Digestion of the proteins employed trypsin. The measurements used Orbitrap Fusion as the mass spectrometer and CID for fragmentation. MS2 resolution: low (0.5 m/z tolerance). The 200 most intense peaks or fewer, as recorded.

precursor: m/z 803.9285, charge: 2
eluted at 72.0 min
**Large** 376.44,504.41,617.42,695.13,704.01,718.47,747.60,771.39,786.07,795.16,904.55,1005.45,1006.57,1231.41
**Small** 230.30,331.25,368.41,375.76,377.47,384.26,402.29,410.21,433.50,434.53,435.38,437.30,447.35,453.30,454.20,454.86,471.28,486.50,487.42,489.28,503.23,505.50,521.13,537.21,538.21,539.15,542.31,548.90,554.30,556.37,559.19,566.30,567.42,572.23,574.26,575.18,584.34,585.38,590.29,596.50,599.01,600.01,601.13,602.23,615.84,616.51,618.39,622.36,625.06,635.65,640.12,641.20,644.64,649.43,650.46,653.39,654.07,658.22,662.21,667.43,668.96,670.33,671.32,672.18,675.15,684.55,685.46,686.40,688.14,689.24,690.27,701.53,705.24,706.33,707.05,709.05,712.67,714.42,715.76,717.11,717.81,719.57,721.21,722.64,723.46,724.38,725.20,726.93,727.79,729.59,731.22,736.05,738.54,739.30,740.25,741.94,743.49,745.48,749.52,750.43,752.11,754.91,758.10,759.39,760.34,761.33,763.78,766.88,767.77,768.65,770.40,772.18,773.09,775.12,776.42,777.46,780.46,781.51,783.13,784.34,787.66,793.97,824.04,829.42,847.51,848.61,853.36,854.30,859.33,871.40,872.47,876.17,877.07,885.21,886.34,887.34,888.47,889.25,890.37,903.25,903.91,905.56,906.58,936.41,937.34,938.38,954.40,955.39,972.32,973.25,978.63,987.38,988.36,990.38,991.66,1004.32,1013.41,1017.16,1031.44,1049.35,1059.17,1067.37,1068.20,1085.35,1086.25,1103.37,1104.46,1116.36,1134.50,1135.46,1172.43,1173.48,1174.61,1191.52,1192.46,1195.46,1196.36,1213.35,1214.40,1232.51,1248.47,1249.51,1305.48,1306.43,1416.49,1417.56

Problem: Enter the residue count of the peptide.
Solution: The peptide is 14 residues long.

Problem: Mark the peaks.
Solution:
376.44,y1
504.41,y2
617.42,y3
718.47,y4
847.51,y5
904.55,y6
1005.45,y7
1134.50,y8
1191.52,y9
625.06,y10++
653.39,y11++
704.01,y12++
747.60,y13++
602.23,b7
760.34,b9
889.25,b10
990.38,b11
1103.37,b12
1231.41,b13
738.54,y13-H2O++
584.34,b7-H2O
685.46,b8-H2O
871.40,b10-H2O
972.32,b11-H2O
795.16,precursor-H2O++
377.47,y1 iso1
505.50,y2 iso1
585.38,b7-H2O iso1
618.39,y3 iso1
719.57,y4 iso1
761.33,b9 iso1
848.61,y5 iso1
872.47,b10-H2O iso1
890.37,b10 iso1
905.56,y6 iso1
973.25,b11-H2O iso1
1006.57,y7 iso1
1104.46,b12 iso1
1135.46,y8 iso1
1192.46,y9 iso1
1232.51,b13 iso1

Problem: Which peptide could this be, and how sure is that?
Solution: ISTGGGETGETLQK(+229.16)
Conf.: 0.99

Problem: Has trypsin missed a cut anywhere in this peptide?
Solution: It has none.

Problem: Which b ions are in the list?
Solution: b7, b9, b10, b11, b12 and b13.